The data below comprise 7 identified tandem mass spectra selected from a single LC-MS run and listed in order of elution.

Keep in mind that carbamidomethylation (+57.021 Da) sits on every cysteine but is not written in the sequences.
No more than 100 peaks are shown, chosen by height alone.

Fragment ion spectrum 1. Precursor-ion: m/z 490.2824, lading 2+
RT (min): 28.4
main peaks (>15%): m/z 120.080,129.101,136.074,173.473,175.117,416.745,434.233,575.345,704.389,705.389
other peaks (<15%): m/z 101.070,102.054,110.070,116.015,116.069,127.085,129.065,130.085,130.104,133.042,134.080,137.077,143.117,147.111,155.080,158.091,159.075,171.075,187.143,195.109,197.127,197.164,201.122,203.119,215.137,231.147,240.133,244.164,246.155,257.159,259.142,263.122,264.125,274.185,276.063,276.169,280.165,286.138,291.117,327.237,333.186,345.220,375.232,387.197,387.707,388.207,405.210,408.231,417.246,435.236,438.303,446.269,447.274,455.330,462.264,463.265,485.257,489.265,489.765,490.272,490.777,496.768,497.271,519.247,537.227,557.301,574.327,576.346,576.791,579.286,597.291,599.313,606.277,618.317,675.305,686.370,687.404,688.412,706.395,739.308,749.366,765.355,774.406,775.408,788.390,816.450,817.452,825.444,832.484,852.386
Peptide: FKELSTVR
Posterior probability: 0.99
Also possible: none
Assignments: 102.054 is immonium E; 120.080 is immonium F; 158.091 is y1-NH3; 175.117 is y1; 257.159 is y2-NH3; 259.142 is b2-NH3; 274.185 is y2; 276.169 is b2; 375.232 is y3; 387.197 is b3-H2O; 405.210 is b3; 408.231 is y7-NH3++; 416.745 is y7++; 417.246 is y7++ M+1; 462.264 is y4; 463.265 is y4 M+1; 575.345 is y5; 576.346 is y5 M+1; 704.389 is y6; 705.389 is y6 M+1; 706.395 is y6 M+2; 832.484 is y7

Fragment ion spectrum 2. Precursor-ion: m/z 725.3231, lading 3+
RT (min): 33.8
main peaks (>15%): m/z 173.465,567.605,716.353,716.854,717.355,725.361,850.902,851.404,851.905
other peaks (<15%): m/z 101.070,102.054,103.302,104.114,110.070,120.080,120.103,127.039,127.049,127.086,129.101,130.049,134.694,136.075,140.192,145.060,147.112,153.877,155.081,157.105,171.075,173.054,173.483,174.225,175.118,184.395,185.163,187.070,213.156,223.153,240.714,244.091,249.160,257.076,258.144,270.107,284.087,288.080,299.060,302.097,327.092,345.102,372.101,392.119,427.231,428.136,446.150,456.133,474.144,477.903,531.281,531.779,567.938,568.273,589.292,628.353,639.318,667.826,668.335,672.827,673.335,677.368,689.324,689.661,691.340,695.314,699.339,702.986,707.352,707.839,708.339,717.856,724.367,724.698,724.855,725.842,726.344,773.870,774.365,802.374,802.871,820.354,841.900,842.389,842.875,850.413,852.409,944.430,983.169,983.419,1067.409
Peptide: GDDGEPGDPGTDNNRPGPPGPR
Posterior probability: 0.99
Also possible: none
Assignments: 102.054 is immonium E; 127.086 is int(PG-CO); 145.060 is a2; 155.081 is int(PG); 173.054 is b2; 175.118 is y1; 187.070 is int(GE); 270.107 is int(PGD); 284.087 is int(DGE-H2O); 288.080 is b3; 302.097 is int(DGE); 327.092 is b4-H2O; 345.102 is b4; 446.150 is a5; 456.133 is b5-H2O; 474.144 is b5; 531.281 is y10++; 531.779 is y10++ M+1; 639.318 is y12++; 667.826 is y13++; 677.368 is y7; 707.352 is y14-H2O++; 707.839 is y14-NH3++; 708.339 is y14-NH3++ M+1; 716.353 is y14++; 716.854 is y14++ M+1; 717.355 is y14++ M+2; 717.856 is y14++ M+3; 773.870 is y15++; 774.365 is y15++ M+1; 802.374 is y16++; 802.871 is y16++ M+1; 841.900 is y17-H2O++; 842.389 is y17-NH3++; 850.902 is y17++; 851.404 is y17++ M+1; 851.905 is y17++ M+2; 852.409 is y17++ M+3

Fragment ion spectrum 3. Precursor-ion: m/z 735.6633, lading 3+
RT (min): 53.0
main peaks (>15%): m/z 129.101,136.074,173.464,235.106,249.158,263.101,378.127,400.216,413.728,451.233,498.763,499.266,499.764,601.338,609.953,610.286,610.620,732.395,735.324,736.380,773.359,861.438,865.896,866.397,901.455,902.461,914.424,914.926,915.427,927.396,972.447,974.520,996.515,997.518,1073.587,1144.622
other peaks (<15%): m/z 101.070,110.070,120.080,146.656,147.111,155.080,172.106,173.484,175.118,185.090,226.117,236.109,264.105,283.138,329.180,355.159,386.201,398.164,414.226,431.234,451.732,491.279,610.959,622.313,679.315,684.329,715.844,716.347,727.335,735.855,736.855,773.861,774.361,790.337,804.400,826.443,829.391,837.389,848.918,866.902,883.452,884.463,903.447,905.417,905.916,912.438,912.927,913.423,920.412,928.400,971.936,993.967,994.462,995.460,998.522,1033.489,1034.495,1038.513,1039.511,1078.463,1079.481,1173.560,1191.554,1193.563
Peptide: DFDPGQDTYQHPPTDGSSLK
Posterior probability: 0.99
Also possible: none
Assignments: 101.070 is immonium Q; 110.070 is immonium H; 120.080 is immonium F; 129.101 is y1-H2O; 136.074 is immonium Y; 147.111 is y1; 235.106 is a2; 236.109 is a2 M+1; 263.101 is b2; 264.105 is b2 M+1; 283.138 is int(PGQ); 378.127 is b3; 398.164 is int(DPGQ); 451.233 is y9++; 451.732 is y9++ M+1; 491.279 is y5; 609.953 is y17+++; 610.286 is y17+++ M+1; 610.620 is y17+++ M+2; 610.959 is y17+++ M+3; 715.844 is y13++; 716.347 is y13++ M+1; 773.359 is y14++; 773.861 is y14++ M+1; 774.361 is y14++ M+2; 804.400 is y8; 837.389 is y15++; 865.896 is y16++; 866.397 is y16++ M+1; 866.902 is y16++ M+2; 883.452 is y9-H2O; 901.455 is y9; 902.461 is y9 M+1; 905.417 is y17-H2O++; 905.916 is y17-H2O++ M+1; 914.424 is y17++; 914.926 is y17++ M+1; 915.427 is y17++ M+2; 971.936 is y18++; 1038.513 is y10; 1039.511 is y10 M+1

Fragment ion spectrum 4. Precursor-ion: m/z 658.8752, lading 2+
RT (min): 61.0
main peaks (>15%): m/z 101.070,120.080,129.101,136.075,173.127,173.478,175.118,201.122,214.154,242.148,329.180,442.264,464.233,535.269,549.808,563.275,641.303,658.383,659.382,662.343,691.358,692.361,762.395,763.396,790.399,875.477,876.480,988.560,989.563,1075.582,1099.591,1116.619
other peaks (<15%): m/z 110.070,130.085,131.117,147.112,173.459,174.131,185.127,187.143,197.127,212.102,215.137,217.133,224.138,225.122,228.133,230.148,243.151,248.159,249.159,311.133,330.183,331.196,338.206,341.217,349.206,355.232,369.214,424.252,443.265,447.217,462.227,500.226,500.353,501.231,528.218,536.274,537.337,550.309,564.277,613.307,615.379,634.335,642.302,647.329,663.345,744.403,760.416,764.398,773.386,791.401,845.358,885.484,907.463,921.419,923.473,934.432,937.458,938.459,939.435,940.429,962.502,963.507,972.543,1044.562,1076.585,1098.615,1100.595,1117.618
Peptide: TVQLLAGVADTTK
Posterior probability: 0.99
Also possible: none
Assignments: 101.070 is immonium Q; 129.101 is y1-H2O; 130.085 is y1-NH3; 147.112 is y1; 173.127 is a2; 174.131 is a2 M+1; 185.127 is int(LA); 201.122 is b2; 214.154 is int(QL-CO); 228.133 is int(VQ); 230.148 is y2-H2O; 242.148 is int(QL); 243.151 is int(QL) M+1; 248.159 is y2; 329.180 is b3; 330.183 is b3 M+1; 331.196 is y3-H2O; 341.217 is int(VQL); 349.206 is y3; 355.232 is int(QLL); 424.252 is b4-H2O; 442.264 is b4; 443.265 is b4 M+1; 464.233 is y4; 535.269 is y5; 536.274 is y5 M+1; 537.337 is b5-H2O; 549.808 is y11-H2O++; 550.309 is y11-H2O++ M+1; 634.335 is y6; 691.358 is y7; 692.361 is y7 M+1; 762.395 is y8; 763.396 is y8 M+1; 764.398 is y8 M+2; 875.477 is y9; 876.480 is y9 M+1; 988.560 is y10; 989.563 is y10 M+1; 1098.615 is y11-H2O; 1099.591 is y11-NH3; 1100.595 is y11-NH3 M+1; 1116.619 is y11; 1117.618 is y11 M+1
Further peaks fit a co-eluting peptide: FGGEHIPNSPFQVTATDR/3 at m/z 658.32, with 175.118 is y1; 462.227 is y4; 528.218 is b5; 563.275 is y5; 641.303 is b6; 662.343 is y6; 790.399 is y7

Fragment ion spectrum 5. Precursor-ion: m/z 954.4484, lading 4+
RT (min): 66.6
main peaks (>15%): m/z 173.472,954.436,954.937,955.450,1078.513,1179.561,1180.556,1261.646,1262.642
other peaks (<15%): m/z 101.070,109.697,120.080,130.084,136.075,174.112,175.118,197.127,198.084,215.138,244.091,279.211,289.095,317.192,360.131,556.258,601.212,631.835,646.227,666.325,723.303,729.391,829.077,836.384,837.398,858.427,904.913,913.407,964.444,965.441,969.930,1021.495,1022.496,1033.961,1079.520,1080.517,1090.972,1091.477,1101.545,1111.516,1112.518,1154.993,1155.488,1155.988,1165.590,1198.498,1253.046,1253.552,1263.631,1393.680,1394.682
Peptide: NEHEVNIQFPEKNDENQDQITITGYEQNAVAAR
Posterior probability: 0.90
Also possible: none
Assignments: 101.070 is immonium Q; 120.080 is immonium F; 136.075 is immonium Y; 175.118 is y1; 197.127 is int(IT-H2O); 215.138 is int(IT); 244.091 is b2; 317.192 is y3; 556.258 is b9++; 723.303 is b6; 729.391 is y7; 836.384 is b7; 858.427 is y8; 964.444 is b8; 965.441 is b8 M+1; 1021.495 is y9; 1022.496 is y9 M+1; 1078.513 is y10; 1079.520 is y10 M+1; 1080.517 is y10 M+2; 1090.972 is b18++; 1091.477 is b18++ M+1; 1111.516 is b9; 1112.518 is b9 M+1; 1154.993 is b19++; 1155.488 is b19++ M+1; 1155.988 is b19++ M+2; 1179.561 is y11; 1180.556 is y11 M+1; 1253.046 is b21-H2O++; 1253.552 is b21-NH3++; 1393.680 is y13; 1394.682 is y13 M+1

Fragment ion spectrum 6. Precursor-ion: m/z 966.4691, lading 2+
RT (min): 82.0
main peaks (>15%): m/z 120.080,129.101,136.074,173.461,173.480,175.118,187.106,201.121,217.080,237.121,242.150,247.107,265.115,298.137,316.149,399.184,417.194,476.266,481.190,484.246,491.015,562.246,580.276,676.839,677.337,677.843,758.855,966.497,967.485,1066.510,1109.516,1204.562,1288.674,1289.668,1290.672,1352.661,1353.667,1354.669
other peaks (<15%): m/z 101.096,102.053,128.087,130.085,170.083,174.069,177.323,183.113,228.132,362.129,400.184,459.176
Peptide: TDVTYPTGFM(ox)DVISIEK
Posterior probability: 0.90
Also possible: none
Assignments: 102.053 is immonium E; 120.080 is immonium F; 129.101 is y1-H2O; 130.085 is y1-NH3; 136.074 is immonium Y; 217.080 is b2; 298.137 is b3-H2O; 316.149 is b3; 399.184 is b4-H2O; 400.184 is b4-H2O M+1; 417.194 is b4; 476.266 is y4; 562.246 is b5-H2O; 676.839 is y12++; 1288.674 is y12-CH4SO; 1289.668 is y12-CH4SO M+1; 1290.672 is y12-CH4SO M+2; 1352.661 is y12; 1353.667 is y12 M+1; 1354.669 is y12 M+2

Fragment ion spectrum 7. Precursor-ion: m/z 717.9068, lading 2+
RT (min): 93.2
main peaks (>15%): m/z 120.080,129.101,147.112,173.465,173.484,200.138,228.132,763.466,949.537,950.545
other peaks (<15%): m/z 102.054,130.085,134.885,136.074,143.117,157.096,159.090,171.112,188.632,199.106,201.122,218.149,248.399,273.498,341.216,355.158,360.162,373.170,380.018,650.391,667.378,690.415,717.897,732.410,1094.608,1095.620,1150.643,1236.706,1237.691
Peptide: TPSSIWLTAFIAK
Posterior probability: 0.99
Also possible: none
Assignments: 120.080 is immonium F; 129.101 is y1-H2O; 130.085 is y1-NH3; 147.112 is y1; 159.090 is immonium W; 171.112 is a2; 199.106 is b2; 200.138 is y2-H2O; 201.122 is y2-NH3; 218.149 is y2; 355.158 is b4-H2O; 373.170 is b4; 650.391 is y6; 667.378 is y12++; 717.897 is precursor++; 763.466 is y7; 949.537 is y8; 950.545 is y8 M+1; 1236.706 is y11

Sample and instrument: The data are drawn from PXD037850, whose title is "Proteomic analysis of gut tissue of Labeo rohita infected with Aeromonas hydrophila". Sample organism: Labeo rohita. The sample: material: intestine tissue; treatment: vehicle (PBS injection); time: 48 hours post infection. Proteins were proteolysed with trypsin. Spectra from Orbitrap Fusion, fragmentation method HCD.